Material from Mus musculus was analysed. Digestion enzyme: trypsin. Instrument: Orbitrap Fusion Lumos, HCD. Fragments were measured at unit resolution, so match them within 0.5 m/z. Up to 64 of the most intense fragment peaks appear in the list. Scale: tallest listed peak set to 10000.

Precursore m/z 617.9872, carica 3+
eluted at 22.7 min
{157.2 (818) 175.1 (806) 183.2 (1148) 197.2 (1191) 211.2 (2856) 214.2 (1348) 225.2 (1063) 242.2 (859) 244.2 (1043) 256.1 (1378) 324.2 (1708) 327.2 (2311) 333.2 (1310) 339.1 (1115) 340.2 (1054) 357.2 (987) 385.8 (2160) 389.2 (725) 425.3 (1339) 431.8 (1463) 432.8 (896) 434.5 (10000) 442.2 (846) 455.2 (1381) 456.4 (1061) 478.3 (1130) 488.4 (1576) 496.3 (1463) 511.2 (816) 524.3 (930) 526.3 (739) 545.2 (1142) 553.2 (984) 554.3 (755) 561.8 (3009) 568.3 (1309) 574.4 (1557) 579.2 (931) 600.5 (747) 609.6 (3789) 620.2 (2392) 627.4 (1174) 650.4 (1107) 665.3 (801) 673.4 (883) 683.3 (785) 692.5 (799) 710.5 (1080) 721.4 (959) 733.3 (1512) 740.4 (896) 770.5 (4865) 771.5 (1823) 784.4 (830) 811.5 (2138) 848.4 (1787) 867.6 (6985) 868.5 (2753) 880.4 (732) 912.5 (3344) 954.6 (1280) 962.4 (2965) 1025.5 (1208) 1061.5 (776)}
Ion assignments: 574.4 -> y6, 673.4 -> y7, 770.5 -> y8, 385.8 -> y8^2, 867.6 -> y9, 434.5 -> y9^2, 954.6 -> y10, 242.2 -> b2, 357.2 -> b3, 511.2 -> b5, 568.3 -> b6, 683.3 -> b7, 811.5 -> b8, 225.2 -> b2-NH3, 339.1 -> b3-H2O, 665.3 -> b7-H2O, 880.4 -> b9-H2O, 214.2 -> a2, 771.5 -> y8 M+1, 868.5 -> y9 M+1
Match: QLDPGGDQSSPPVTLAAAK, secure, 99%
Precursor mass error: +1.3 ppm; Explained intensity: 42%; Bond coverage: 11 of 18; Protein's organism: Mus musculus; Measured neutral mass: 1850.940 Da; Residues the ladder does not order: Q1-L2, P4-G5, T14-K19